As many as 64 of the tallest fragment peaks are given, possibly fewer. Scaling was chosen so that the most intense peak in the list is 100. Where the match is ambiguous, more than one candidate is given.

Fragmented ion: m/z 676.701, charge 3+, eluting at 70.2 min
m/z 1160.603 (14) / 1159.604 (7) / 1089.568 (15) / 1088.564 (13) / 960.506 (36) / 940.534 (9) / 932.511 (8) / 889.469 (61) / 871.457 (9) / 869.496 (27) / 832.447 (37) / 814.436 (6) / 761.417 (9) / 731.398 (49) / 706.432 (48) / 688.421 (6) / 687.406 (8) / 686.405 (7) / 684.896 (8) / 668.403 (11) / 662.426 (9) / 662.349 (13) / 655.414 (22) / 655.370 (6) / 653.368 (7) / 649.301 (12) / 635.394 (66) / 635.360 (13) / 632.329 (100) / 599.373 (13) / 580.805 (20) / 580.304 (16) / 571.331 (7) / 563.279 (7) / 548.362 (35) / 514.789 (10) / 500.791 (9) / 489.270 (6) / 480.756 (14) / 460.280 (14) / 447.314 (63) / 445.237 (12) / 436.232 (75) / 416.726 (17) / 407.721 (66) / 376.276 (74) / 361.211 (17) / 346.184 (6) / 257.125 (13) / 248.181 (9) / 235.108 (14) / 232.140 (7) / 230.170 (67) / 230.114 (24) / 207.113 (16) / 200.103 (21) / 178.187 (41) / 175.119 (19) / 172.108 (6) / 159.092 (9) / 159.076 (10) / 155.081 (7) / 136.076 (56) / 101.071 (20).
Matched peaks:
376.276  y1
447.314  y2
548.362  y3
635.394  y4
706.432  y5
869.496  y6
940.534  y7
361.211  b1
460.280  b2
632.329  b4
731.398  b5
832.447  b6
889.469  b7
960.506  b8
1088.564  b9
1159.604  b10
688.421  y5-H2O
814.436  b6-H2O
871.457  b7-H2O
932.511  a8
159.076  internal TG
172.108  internal AQ-CO
200.103  internal AQ
207.113  internal AY-CO
230.114  internal TGA
235.108  internal AY
257.125  internal GAQ
101.071  immonium Q
136.076  immonium Y
230.170  cleaved tag
1089.568  b9 isotope
Sequence: [+229.1629]-MVGDVTGAQAYASTAK[+229.1629] (almost certain)
Elemental formula: C82[13C]8H148N20[15N]2O28S
Backbone bonds with an ion: 14 of 15
Stretches of unproven order: G3-D4

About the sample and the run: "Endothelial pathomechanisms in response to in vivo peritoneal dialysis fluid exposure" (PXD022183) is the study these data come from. Sample organism: Homo sapiens. The proteins underwent trypsin digestion. Data were collected with HCD fragmentation on Q Exactive.